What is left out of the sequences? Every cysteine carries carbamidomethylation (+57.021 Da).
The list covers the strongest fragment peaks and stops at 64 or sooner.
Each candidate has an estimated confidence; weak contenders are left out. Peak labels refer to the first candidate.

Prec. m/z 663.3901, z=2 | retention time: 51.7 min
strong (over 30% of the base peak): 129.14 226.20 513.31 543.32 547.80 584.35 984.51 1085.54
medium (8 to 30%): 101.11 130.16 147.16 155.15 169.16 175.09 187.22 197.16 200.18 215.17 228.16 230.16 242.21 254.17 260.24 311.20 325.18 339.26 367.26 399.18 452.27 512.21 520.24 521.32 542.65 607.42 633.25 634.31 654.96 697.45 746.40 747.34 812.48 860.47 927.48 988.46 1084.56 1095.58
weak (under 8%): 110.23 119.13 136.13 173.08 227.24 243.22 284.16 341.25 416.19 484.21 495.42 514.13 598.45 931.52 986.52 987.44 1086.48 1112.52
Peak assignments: 175.09 y1, 242.21 b2, 311.20 a3, 339.26 b3, 520.24 y4, 633.25 y5, 746.40 y6, 1084.56 y10
Peptide: LKPGAILINACR [90%]
Error: +0.5 ppm | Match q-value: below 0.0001

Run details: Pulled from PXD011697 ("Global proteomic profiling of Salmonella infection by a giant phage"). Sample: Salmonella phage SPN3US. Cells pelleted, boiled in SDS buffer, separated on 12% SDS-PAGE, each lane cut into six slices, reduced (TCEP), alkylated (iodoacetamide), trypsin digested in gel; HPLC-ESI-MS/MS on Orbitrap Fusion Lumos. Digestion enzyme: trypsin. Measured on Orbitrap Fusion Lumos. Fragment m/z values are accurate only to about 0.5.